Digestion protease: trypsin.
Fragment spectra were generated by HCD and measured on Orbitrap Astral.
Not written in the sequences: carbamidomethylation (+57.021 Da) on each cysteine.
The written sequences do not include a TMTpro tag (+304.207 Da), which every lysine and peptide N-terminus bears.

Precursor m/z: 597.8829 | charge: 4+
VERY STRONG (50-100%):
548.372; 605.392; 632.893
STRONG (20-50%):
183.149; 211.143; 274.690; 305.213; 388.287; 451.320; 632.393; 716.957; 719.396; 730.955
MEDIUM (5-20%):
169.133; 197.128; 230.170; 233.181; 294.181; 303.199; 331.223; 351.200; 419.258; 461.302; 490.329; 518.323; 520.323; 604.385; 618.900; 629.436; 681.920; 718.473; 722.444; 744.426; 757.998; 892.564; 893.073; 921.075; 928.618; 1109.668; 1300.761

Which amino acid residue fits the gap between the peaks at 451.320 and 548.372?
They sit 97.052 apart, and that matches proline (P) (residue mass 97.053).

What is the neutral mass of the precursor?
2387.502 Da. Working: subtract the proton mass 1.00728 from the m/z, then multiply by 4.

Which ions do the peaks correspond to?
451.320 = y1 +K, 548.372 = y2 +P, 274.690 = y2^2, 605.392 = y3 +G, 303.199 = y3^2, 718.473 = y4 +I, 928.618 = y6 +PL, 419.258 = b1 +N, 518.323 = b2 +V, 719.396 = b4 +SN, 632.893 = b6^2 +LK, 730.955 = b8^2 +PV, 892.564 = b11^2 +PLI, 921.075 = b12^2 +G, 722.444 = b8-17^2, 490.329 = a2, 169.133 = PV-28 internal, 183.149 = PL-28 internal, 197.128 = PV internal, 211.143 = PL internal, 294.181 = PVP internal, 305.213 = whole tag, 893.073 = b11^2 iso1

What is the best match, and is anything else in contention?
1. NVSNLKPVPLIGPK | 0.99